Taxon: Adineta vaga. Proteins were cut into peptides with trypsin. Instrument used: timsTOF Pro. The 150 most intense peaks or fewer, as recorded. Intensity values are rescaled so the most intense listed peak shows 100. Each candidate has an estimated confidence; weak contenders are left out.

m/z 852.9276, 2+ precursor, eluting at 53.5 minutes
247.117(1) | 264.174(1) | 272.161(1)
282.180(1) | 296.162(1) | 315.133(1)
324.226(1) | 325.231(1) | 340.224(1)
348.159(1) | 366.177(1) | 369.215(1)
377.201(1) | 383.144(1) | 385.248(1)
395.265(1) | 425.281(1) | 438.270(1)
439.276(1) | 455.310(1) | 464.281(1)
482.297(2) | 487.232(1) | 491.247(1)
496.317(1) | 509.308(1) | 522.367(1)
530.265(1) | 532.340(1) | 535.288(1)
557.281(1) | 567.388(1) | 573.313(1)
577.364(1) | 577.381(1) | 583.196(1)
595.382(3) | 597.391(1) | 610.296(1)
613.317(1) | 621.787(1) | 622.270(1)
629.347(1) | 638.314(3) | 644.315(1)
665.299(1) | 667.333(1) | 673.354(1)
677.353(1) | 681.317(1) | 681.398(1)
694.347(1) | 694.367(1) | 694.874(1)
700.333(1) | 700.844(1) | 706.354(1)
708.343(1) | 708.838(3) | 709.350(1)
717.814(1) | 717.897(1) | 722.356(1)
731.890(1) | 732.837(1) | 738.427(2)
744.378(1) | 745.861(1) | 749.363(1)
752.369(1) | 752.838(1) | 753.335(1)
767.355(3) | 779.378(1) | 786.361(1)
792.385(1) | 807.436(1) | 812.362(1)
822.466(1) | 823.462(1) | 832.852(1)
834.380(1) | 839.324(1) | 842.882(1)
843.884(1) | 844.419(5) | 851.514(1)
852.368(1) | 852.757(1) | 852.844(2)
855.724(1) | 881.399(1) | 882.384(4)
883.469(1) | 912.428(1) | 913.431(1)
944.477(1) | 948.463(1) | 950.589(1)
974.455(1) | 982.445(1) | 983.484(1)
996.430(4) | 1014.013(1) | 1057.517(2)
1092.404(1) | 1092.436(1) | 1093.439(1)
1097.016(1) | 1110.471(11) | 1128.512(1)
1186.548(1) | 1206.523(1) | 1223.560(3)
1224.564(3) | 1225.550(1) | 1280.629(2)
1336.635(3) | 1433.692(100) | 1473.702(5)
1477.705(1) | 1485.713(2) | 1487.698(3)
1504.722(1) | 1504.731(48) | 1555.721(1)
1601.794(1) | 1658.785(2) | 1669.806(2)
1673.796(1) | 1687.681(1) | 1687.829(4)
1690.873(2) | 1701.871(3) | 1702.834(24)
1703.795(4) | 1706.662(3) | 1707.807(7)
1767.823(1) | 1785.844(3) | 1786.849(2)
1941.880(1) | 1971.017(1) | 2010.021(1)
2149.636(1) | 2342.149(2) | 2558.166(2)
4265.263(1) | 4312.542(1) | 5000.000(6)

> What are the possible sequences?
{"TVAPLLNNDEFNETK": "near certain, 99%"}

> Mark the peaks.
272.16 = b3 | 282.18 = internal APL | 324.23 = internal PLL | 369.22 = b4 | 377.20 = y3 | 395.27 = internal APLL | 438.27 = internal PLLN | 464.28 = b5-H2O | 482.30 = b5 | 491.25 = y4 | 567.39 = a6 | 595.38 = b6 | 638.31 = y5 | 708.34 = y12-H2O++ | 708.84 = y12-NH3++ | 767.36 = y6 | 844.42 = precursor-NH3++ | 882.38 = y7 | 996.43 = y8 | 1110.47 = y9 | 1206.52 = y10-NH3 | 1223.56 = y10 | 1224.56 = y10 isotope | 1336.64 = y11 | 1433.69 = y12 | 1487.70 = y13-NH3 | 1504.73 = y13

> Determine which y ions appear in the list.
y3, y4, y5, y6, y7, y8, y9, y10, y11, y12 and y13.

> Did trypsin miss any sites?
Zero.

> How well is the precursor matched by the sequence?
Against the calculated m/z of 852.9256, the error is +2.4 ppm.

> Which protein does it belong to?
Acireductone dioxygenase (OXD698_LOCUS5666, A0A818MHK9, Adineta steineri), residues 30 to 44 (shared; other genes: 8).